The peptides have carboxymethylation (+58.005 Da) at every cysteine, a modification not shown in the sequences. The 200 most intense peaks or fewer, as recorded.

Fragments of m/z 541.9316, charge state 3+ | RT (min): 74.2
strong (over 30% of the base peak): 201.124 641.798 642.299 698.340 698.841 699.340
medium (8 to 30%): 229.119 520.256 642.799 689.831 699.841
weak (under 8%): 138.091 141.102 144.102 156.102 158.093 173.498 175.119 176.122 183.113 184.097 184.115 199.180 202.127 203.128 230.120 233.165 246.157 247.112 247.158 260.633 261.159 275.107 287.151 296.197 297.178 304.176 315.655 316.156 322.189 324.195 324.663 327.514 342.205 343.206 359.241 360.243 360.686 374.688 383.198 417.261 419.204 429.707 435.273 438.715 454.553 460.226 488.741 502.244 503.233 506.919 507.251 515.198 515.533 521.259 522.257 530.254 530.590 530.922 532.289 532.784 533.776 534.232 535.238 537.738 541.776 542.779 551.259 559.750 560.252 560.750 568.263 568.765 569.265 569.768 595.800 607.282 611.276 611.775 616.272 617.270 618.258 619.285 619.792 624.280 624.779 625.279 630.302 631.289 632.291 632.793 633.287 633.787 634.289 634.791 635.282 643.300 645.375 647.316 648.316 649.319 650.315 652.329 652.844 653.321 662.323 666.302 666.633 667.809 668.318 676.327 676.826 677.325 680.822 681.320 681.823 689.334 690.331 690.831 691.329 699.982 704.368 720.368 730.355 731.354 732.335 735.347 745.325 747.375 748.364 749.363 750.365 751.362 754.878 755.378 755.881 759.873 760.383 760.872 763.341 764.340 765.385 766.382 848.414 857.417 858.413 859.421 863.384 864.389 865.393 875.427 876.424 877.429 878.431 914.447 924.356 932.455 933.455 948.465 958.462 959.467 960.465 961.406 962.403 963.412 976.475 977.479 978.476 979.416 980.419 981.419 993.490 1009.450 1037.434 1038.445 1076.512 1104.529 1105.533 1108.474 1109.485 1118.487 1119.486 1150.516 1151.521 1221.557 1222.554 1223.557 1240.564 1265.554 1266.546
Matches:
#1 DLLFRDDTQCLAR, 99%
Modified residues: only the fixed ones
Calculated mass: 1622.7723 Da
Precursor mass error: +0.4 ppm
Share of listed intensity explained: 84%
Cleavages seen: 12 of 12
Neutral mass: 1622.773 Da
Peak assignments: 175.119 y1; 246.157 y2; 359.241 y3; 520.256 y4; 260.633 y4^2; 648.316 y5; 324.663 y5^2; 749.363 y6; 864.389 y7; 979.416 y8; 568.263 y9^2; 641.798 y10^2; 698.340 y11^2; 754.878 y12^2; 229.119 b2; 342.205 b3; 645.375 b5; 875.427 b7; 976.475 b8; 488.741 b8^2; 1104.529 b9; 1265.554 b10; 158.093 y1-NH3; 502.244 y4-H2O; 503.233 y4-NH3; 631.289 y5-NH3; 732.335 y6-NH3; 961.406 y8-H2O; 1118.487 y9-NH3; 559.750 y9-NH3^2; 632.793 y10-H2O^2; 689.334 y11-H2O^2; 324.195 b3-H2O; 857.417 b7-H2O; 429.707 b7-NH3^2; 958.462 b8-H2O; 680.822 b11-H2O^2; 201.124 a2; 233.165 internal LF-CO; 247.112 internal CL-CO; 261.159 internal LF; 275.107 internal CL; 304.176 internal FR; 417.261 internal LFR; 419.204 internal FRD; 532.289 internal LFRD; 534.232 internal FRDD; 176.122 y1 isotope; 202.127 a2 isotope; 203.128 a2 2nd isotope; 230.120 b2 isotope; 247.158 y2 isotope; 343.206 b3 isotope; 360.243 y3 isotope; 521.259 y4 isotope; 535.238 internal FRDD isotope; 560.252 y9-NH3^2 isotope; 560.750 y9-NH3^2 2nd isotope; 568.765 y9^2 isotope; 569.265 y9^2 2nd isotope; 569.768 y9^2 3rd isotope; 632.291 y5-NH3 isotope; 642.299 y10^2 isotope; 642.799 y10^2 2nd isotope; 643.300 y10^2 3rd isotope; 649.319 y5 isotope; 681.320 b11-H2O^2 isotope; 681.823 b11-H2O^2 2nd isotope; 698.841 y11^2 isotope; 699.340 y11^2 2nd isotope; 699.841 y11^2 3rd isotope; 750.365 y6 isotope; 751.362 y6 2nd isotope; 755.378 y12^2 isotope; 755.881 y12^2 2nd isotope; 865.393 y7 isotope; 876.424 b7 isotope; 877.429 b7 2nd isotope; 878.431 b7 3rd isotope; 959.467 b8-H2O isotope; 960.465 b8-H2O 2nd isotope; 962.403 y8-H2O isotope; 963.412 y8-H2O 2nd isotope; 977.479 b8 isotope; 978.476 b8 2nd isotope; 980.419 y8 isotope; 981.419 y8 2nd isotope; 1105.533 b9 isotope; 1119.486 y9-NH3 isotope

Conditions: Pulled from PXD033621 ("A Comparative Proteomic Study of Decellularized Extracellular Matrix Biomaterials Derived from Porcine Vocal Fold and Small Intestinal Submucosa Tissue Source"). The sample under study is from Sus scrofa. Proteins were subjected to digestion with trypsin. The measurements were made on Orbitrap Fusion.